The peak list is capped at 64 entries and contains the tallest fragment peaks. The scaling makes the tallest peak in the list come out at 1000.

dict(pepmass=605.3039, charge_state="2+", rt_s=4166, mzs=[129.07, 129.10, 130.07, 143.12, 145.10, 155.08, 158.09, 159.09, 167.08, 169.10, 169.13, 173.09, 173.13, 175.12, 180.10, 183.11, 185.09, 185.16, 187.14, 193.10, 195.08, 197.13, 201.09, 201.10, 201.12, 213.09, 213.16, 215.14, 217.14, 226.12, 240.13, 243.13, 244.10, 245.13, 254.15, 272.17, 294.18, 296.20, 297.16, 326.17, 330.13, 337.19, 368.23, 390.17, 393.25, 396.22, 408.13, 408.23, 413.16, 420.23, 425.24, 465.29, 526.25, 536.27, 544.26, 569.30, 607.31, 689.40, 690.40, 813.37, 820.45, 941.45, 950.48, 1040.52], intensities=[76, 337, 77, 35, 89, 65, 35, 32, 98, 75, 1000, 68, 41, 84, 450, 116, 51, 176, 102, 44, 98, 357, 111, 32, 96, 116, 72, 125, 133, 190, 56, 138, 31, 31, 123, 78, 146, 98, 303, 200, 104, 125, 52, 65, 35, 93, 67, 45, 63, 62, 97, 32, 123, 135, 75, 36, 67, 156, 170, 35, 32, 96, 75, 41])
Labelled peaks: 294.18 [y2] | 393.25 [y3] | 689.40 [y6] | 820.45 [y7] | 390.17 [b3] | 129.10 [y1-H2O] | 197.13 [b2-CH4SO] | 326.17 [b3-CH4SO]
Candidate: IM(+15.99)EMPQAVFK (likely, 70%); or IMEM(+15.99)PQAVFK (long shot, 15%); or anything else (long shot, 15%)
Protein match: 2-oxoglutarate dehydrogenase E1 component (sucA, A0A0B6AC52); Organism: Priestia megaterium; Measured neutral mass: 1208.593 Da

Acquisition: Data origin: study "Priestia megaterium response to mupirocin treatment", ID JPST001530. The sample is from Priestia megaterium NBRC 15308 = ATCC 14581. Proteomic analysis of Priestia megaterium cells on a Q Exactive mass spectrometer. The sample: strain: NBRC 15308 (ATCC 14581). Proteins were digested with trypsin. Run on Q Exactive.